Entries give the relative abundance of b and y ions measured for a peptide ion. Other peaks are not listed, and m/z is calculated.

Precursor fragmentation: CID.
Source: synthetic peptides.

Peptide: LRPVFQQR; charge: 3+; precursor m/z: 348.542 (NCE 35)
431.2361 / 100 y3
307.1947 / 96 b5++
371.2239 / 81 b6++
466.3136 / 55 b4
303.1775 / 54 y2
289.6559 / 31 y4++
339.1901 / 31 y5++
270.1924 / 28 b2
216.1217 / 15 y3++
613.3820 / 14 b5
387.7165 / 10 y6++
578.3045 / 8 y4
367.2452 / 7 b3
435.2532 / 7 b7++
233.6604 / 6 b4++
135.5999 / 3 b2++
175.1190 / 3 y1
465.7670 / 3 y7++
152.0924 / 2 y2++

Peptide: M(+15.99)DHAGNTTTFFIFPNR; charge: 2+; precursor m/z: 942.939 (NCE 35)
1352.5940 / 100 b12
811.9073 / 98 y14++
533.2831 / 86 y4
1414.7114 / 84 y12
793.4355 / 54 y6
1041.5516 / 38 y8
1142.5994 / 35 y9
386.2146 / 33 y3
646.3671 / 31 y5
1485.7485 / 28 y13
1092.4415 / 25 b10
1499.6624 / 25 b13
869.4208 / 24 y15++
1239.5099 / 23 b11
1243.6470 / 21 y10
400.1285 / 17 b3
679.3486 / 15 y11++
1710.7581 / 15 b15
622.3271 / 14 y10++
471.1656 / 13 b4
571.8033 / 10 y9++
707.8593 / 9 y12++
855.8827 / 8 b15++
743.2777 / 7 b7
1357.6899 / 7 y11
642.2300 / 4 b6
844.3254 / 4 b8
1622.8074 / 4 y14
1737.8344 / 4 y15
528.1871 / 3 b5
473.1902 / 2 b9++
546.7244 / 2 b10++
750.3348 / 2 b13++

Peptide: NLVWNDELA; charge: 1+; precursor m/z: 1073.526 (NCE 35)
984.4785 / 100 b8
747.3308 / 57 y6
871.3945 / 22 b7
627.3250 / 9 b5
742.3519 / 9 b6
846.3992 / 8 y7
327.2027 / 7 b3
513.2820 / 5 b4
561.2515 / 3 y5
447.2086 / 2 y4
959.4833 / 2 y8

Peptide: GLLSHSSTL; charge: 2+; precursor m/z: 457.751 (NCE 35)
783.3995 / 100 b8
744.3887 / 82 y7
372.6980 / 54 y7++
631.3046 / 47 y6
682.3519 / 36 b7
233.1496 / 25 y2
392.2034 / 24 b8++
171.1128 / 21 b2
284.1969 / 15 b3
508.2878 / 12 b5
595.3198 / 10 b6
132.1019 / 7 y1
371.2289 / 6 b4
544.2725 / 6 y5
407.2137 / 4 y4
429.2400 / 4 y8++
320.1816 / 1 y3

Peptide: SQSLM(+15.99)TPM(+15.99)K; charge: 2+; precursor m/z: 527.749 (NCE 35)
839.4001 / 100 y7
216.0979 / 29 b2
752.3681 / 17 y6
639.2841 / 16 y5
492.2487 / 15 y4
391.2010 / 7 y3
303.1299 / 5 b3
563.2494 / 4 b5
664.2971 / 3 b6
908.3852 / 3 b8
416.2140 / 2 b4
484.2330 / 1 y8++

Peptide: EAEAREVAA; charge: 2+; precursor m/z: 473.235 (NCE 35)
428.7116 / 100 b8++
161.0921 / 24 y2
201.0870 / 20 b2
785.3788 / 15 b7
408.7141 / 11 y8++
616.3413 / 11 y6
745.3839 / 10 y7
393.1931 / 9 b7++
389.2031 / 8 y4
545.3042 / 7 y5
816.4210 / 6 y8
330.1296 / 5 b3
686.3104 / 5 b6
260.1605 / 3 y3
373.1956 / 3 y7++
401.1667 / 3 b4
856.4159 / 3 b8
273.1557 / 2 y5++
343.6588 / 1 b6++